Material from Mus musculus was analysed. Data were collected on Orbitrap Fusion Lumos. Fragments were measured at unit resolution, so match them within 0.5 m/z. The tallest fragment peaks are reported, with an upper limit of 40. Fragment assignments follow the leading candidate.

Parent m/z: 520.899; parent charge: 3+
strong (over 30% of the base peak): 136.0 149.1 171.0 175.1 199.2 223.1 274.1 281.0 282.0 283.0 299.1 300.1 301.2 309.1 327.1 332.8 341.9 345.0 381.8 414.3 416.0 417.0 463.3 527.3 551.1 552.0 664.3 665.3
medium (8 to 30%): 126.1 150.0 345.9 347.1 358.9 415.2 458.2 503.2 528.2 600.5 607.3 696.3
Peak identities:
ion	m/z
y1 +R	175.1
y2 +V	274.1
y4 +LA	458.2
y6²⁺ +HS[Phospho]	381.8
y7²⁺ +Y	463.3
y5-H3PO4	527.3
y5-H2O	607.3
b8-H3PO4²⁺	503.2
y3-H2O or b3-H2O	327.1
y3 or b3	345.0
immonium Y	136.0
y5-H3PO4+i	528.2
Peptide matches:
* ESQQYYHS[Phospho]LAVR [99%]
Mods: phosphorylation on S8
Formula: C65H98N19O24P
Monoisotopic mass: 1559.6770 Da
Protein match: Inactive tyrosine-protein kinase PEAK1 (Peak1, Q69Z38)
Protein positions: 1356-1367
Species: Mus musculus
Precursor neutral mass: 1559.675 Da
Residues whose order the peaks leave open: E1-Y5, H7-S8, L9-A10